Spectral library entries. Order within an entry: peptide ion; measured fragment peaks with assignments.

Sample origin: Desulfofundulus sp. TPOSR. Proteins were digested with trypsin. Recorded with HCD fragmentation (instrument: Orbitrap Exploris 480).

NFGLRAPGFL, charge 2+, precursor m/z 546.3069
(115.087, 4)
(120.081, 65) [imm(F)]
(120.092, 4)
(129.103, 23)
(130.066, 14)
(132.103, 24) [y1]
(136.076, 33)
(159.093, 13)
(173.094, 4)
(175.087, 5)
(175.120, 4)
(186.125, 7)
(217.099, 10)
(226.120, 7) [int(APG)]
(234.125, 55) [a2]
(262.121, 13) [b2]
(279.172, 6) [y2]
(319.143, 7) [b3]
(337.170, 4)
(428.180, 5)
(433.248, 9) [y4]
(447.602, 6)
(529.275, 4)
(588.327, 7) [b5]
(631.365, 5)
(659.364, 8) [b6]
(660.387, 12) [y6]
(699.396, 7)
(773.473, 12) [y7]
(796.409, 7) [b8-NH3]
(813.439, 22) [b8]
(830.492, 100) [y8]
(846.469, 4)
(928.425, 4)
(932.526, 11)
(933.515, 4)
(944.482, 4)
(960.504, 14) [b9]
(987.546, 14)
(1115.672, 5)
Estimated probability: 0.99

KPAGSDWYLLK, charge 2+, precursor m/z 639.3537
(101.071, 10)
(101.108, 15) [a1]
(102.056, 10)
(104.054, 14)
(110.072, 20)
(120.081, 24)
(129.103, 100) [y1-H2O]
(130.087, 26) [y1-NH3]
(136.077, 25) [imm(Y)]
(147.114, 50) [y1]
(148.061, 16)
(157.134, 10)
(159.092, 10) [imm(W)]
(169.098, 10) [int(PA)]
(175.120, 12)
(226.157, 18) [b2]
(231.099, 13)
(259.094, 19)
(260.198, 33) [y2]
(373.282, 13) [y3]
(385.257, 24)
(428.178, 9) [int(PAGSD)]
(520.238, 9)
(556.275, 10) [b6]
(575.302, 55) [y10++]
(621.307, 12)
(630.343, 27) [parent-H2O++]
(630.843, 45) [parent-NH3++]
(722.430, 20) [y5]
(742.358, 15) [b7]
(777.331, 15)
(890.399, 23)
(905.419, 36) [b8]
(981.515, 35) [y8]
(1003.494, 12)
(1018.504, 40) [b9]
(1052.551, 55) [y9]
(1131.600, 22) [b10]
(1132.585, 10) [y10-NH3]
(1149.600, 92) [y10]
Estimated probability: 0.99